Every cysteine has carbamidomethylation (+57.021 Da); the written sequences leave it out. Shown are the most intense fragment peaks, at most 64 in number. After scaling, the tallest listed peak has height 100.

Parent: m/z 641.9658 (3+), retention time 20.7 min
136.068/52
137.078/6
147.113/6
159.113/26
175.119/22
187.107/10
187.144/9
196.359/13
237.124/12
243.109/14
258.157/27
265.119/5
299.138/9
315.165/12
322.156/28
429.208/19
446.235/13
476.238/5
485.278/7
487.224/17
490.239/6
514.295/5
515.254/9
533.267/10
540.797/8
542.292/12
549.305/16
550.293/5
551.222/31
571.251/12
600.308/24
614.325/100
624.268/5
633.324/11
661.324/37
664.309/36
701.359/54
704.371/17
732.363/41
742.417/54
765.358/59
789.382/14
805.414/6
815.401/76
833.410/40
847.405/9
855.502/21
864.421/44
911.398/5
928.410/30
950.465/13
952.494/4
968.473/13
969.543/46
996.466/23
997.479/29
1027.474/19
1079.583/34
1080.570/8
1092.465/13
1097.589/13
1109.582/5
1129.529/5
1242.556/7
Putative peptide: RSTTSQATYYTINDM[Oxidation]R
Probability correct: 0.99
Modifications: oxidation on M15 | Monoisotopic mass: 1922.8792 Da | Mass error: -1.9 ppm | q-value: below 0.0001 | Source protein: Uncharacterized protein (SMACR_06085, A0A8S8ZPP3) | Residues: 472-487 | Measured neutral mass: 1922.876 Da | Order taken from the database: R1-T4, N13-D14
Fragment annotation: 175.119 y1, 258.157 y2-CH4SO, 322.156 y2, 429.208 b4-NH3, 446.235 b4, 487.224 y4-CH4SO, 515.254 b5-H2O, 533.267 b5, 551.222 y4, 600.308 y5-CH4SO, 661.324 b6, 664.309 y5, 701.359 y6-CH4SO, 704.371 a7, 732.363 b7, 765.358 y6, 805.414 a8, 815.401 b8-H2O, 833.410 b8, 864.421 y7-CH4SO, 911.398 y7-NH3, 928.410 y7, 968.473 a9, 996.466 b9

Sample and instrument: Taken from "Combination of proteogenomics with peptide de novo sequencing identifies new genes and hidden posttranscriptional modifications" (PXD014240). Sample source (organism): Sordaria macrospora. Sample conditions: strain: R19027 (wild type); genotype: wild type; genome: PRJNA391581; material: mycelium; time: 7 days; medium: BMM liquid medium; method: trypsin digestion, pH 8. Digested with trypsin.